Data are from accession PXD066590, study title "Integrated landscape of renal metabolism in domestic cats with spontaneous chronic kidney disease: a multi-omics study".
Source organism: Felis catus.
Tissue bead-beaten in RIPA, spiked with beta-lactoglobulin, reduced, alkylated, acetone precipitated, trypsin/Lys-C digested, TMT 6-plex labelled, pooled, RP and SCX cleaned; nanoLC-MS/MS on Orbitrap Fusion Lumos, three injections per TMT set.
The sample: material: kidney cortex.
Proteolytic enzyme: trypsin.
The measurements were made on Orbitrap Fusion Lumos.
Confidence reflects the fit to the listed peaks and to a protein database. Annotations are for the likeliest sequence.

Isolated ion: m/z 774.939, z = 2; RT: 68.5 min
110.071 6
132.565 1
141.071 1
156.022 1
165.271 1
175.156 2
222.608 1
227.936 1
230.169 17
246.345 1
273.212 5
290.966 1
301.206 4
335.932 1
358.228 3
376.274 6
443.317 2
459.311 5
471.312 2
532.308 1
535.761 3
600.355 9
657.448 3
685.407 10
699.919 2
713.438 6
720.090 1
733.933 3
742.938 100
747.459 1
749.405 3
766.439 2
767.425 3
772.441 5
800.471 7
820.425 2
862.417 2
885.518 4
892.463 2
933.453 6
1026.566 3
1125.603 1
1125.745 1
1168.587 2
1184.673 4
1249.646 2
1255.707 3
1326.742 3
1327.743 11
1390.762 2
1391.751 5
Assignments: 230.17 = tag ion, 273.21 = a1, 301.21 = b1, 358.23 = b2, 376.27 = y1, 443.32 = a3, 459.31 = y2-CH4SO, 471.31 = b3, 600.36 = b4, 685.41 = y4-CH4SO, 713.44 = b5, 742.94 = precursor-CH4SO²⁺, 749.41 = y4, 772.44 = y5-CH4SO, 800.47 = b6, 885.52 = y6-CH4SO, 1026.57 = b8, 1184.67 = y9-CH4SO
Proposed sequence: [+229.1629]-AGLELSPEM[+15.9949]K[+229.1629] [99%]
Formula: C62[13C]8H119N13[15N]2O21S
Share of listed intensity explained: 71%
Bonds covered: 8 of 9
Protein match: Calbindin (CALB1, A0ABI7YN78)
Location: 50-59
Stretches of unproven order: P7-E8